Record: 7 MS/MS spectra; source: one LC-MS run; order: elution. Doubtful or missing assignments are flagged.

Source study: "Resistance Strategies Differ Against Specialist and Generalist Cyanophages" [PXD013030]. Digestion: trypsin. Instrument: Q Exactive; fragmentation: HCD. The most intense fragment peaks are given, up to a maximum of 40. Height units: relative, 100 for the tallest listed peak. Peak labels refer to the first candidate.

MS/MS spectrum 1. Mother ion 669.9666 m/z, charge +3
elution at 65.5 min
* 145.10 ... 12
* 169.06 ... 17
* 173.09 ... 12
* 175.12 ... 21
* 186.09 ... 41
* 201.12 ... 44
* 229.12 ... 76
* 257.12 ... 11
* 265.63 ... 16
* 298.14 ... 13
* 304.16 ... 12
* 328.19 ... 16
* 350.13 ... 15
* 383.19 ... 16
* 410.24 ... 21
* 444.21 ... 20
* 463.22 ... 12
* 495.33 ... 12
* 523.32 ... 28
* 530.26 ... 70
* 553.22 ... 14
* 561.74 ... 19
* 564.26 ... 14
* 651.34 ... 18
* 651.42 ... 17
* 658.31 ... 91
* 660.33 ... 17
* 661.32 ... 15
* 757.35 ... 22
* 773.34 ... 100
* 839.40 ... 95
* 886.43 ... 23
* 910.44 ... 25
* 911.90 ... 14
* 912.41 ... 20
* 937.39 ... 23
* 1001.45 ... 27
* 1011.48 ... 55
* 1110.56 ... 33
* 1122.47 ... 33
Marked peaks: nothing assigned
First choice: no confident match
Precursor neutral mass: 2006.878 Da

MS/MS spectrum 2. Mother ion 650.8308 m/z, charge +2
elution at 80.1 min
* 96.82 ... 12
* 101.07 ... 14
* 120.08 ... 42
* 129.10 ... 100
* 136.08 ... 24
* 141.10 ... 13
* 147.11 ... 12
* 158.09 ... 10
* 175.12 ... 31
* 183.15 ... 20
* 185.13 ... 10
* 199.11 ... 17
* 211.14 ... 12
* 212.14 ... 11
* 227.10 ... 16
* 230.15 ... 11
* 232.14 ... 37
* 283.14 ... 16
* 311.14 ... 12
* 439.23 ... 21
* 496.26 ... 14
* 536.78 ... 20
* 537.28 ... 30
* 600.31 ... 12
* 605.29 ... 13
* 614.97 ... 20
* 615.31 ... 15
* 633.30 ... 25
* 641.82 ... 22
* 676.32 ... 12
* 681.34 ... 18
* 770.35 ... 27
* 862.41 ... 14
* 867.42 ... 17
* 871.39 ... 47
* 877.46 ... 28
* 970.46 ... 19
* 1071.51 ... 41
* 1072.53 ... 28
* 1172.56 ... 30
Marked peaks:
175.12: y1
770.35: y6
871.39: y7
970.46: y8
1071.51: y9
1172.56: y10
230.15: b2
158.09: y1-NH3
212.14: b2-H2O
641.82: precursor-H2O(2+)
120.08: Imm-F
First choice: KTTVTGVEM[Dioxidation]FR (medium, 80%)
Precursor neutral mass: 1299.647 Da

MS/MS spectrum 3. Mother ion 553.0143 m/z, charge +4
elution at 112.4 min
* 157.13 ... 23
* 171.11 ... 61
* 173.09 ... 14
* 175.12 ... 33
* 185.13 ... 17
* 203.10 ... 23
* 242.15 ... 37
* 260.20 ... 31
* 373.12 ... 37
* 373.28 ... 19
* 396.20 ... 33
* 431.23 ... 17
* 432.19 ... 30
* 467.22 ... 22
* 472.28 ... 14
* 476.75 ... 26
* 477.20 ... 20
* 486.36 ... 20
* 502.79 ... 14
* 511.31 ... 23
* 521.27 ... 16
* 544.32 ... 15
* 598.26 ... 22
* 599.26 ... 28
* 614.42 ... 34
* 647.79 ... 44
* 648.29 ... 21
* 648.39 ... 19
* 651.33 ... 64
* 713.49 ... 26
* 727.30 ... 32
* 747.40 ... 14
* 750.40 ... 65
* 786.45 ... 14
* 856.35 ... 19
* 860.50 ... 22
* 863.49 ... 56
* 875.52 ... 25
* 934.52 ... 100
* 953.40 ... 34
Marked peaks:
175.12: y1
467.22: y3
598.26: y4
727.30: y5
856.35: y6
953.40: y7
477.20: y7(2+)
521.27: b9(2+)
476.75: b8-H2O(2+)
First choice: KGH[Carbamidomethyl]YLNVTANTPEEMYER (very low, 15%); alternatively K[Carbamidomethyl]GHYLNVTANTPEEMYER (very low, 10%); alternatively [Carbamidomethyl]-KGHYLNVTANTPEEMYER (very low, 5%)
The peaks do not settle the modification site.
Precursor neutral mass: 2208.028 Da

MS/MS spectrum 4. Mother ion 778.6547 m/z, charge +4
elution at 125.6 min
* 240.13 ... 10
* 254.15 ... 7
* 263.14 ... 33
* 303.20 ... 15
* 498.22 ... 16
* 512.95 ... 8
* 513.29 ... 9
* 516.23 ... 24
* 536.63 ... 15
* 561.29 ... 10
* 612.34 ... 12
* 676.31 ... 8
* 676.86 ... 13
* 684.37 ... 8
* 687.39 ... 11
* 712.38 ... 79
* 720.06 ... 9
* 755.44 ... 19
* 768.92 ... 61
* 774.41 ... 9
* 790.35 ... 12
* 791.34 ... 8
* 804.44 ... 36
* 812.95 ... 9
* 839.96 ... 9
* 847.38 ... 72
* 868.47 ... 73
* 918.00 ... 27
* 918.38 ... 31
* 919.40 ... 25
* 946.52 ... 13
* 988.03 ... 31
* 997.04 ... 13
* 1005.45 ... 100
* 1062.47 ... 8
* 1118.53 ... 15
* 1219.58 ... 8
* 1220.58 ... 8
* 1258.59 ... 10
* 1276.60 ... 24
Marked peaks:
303.20: y3
561.29: y5
676.31: y6
790.35: y7
847.38: y8
1005.45: y10
1118.53: y11
1219.58: y12
1276.60: y13
1258.59: y13-H2O
1220.58: y12 isotope
First choice: IK[Carboxymethyl]EQAKPIADSNAIAQVGTISAGNDEEVGK (very low, 15%); alternatively IKEQAK[Carboxymethyl]PIADSNAIAQVGTISAGNDEEVGK (very low, 15%)
The peaks do not settle the modification site.
Precursor neutral mass: 3110.590 Da

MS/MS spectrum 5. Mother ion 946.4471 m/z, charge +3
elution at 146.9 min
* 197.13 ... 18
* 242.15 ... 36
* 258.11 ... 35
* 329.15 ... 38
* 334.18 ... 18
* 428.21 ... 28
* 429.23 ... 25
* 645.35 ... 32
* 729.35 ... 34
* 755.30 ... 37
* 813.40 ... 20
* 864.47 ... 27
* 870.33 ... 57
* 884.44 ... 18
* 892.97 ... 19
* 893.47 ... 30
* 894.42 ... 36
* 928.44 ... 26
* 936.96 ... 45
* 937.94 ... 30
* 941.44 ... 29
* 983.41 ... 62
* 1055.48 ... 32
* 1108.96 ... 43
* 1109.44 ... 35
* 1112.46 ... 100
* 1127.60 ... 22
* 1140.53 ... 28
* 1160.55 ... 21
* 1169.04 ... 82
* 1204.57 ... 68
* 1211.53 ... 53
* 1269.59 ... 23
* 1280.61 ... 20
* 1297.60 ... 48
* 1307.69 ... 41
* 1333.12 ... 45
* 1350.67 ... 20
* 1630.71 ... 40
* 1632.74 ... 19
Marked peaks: nothing assigned
First choice: no peptide assigned
Precursor neutral mass: 2836.319 Da

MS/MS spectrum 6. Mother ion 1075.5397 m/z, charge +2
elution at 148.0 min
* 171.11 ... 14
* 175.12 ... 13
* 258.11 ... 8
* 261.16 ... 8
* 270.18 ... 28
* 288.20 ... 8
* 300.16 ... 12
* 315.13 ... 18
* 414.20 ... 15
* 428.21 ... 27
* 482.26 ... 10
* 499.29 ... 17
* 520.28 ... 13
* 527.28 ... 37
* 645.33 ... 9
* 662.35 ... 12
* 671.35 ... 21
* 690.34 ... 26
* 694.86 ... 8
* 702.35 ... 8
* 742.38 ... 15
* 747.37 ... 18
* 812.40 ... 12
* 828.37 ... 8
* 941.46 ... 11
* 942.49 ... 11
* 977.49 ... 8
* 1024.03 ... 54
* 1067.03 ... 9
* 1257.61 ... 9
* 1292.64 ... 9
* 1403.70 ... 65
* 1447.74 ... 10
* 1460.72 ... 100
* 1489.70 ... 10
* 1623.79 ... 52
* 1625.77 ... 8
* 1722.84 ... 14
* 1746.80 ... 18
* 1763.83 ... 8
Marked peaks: nothing assigned
First choice: unassigned
Precursor neutral mass: 2149.065 Da

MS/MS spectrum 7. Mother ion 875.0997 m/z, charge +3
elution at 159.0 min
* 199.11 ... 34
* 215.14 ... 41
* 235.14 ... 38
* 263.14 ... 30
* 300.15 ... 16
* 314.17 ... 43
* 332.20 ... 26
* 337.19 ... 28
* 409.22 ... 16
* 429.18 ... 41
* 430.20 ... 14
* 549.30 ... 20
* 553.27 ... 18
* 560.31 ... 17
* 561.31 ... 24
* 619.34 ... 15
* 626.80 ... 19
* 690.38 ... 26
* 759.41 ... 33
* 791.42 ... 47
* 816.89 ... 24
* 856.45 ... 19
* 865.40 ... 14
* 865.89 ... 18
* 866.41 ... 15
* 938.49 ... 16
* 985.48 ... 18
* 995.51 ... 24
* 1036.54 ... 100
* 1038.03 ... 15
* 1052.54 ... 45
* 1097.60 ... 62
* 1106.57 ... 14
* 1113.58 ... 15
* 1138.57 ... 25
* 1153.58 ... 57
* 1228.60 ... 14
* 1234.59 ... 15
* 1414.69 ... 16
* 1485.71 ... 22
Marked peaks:
619.34: y6
690.38: y7
791.42: y8
938.49: y9
995.51: y10
1052.54: y11
1153.58: y12
300.15: b3
429.18: b4-H2O
215.14: a2
First choice: ELGM[Oxidation]PIIMH[Carbamidomethyl]DFITGGFTANTGLSK (very low, 20%); alternatively ELGM[Oxidation]PIIM[Carbamidomethyl]HDFITGGFTANTGLSK (very low, 5%); alternatively ELGM[Oxidation]PIIMHD[Carbamidomethyl]FITGGFTANTGLSK (very low, 5%)
The peaks do not settle the modification site.
Precursor neutral mass: 2622.277 Da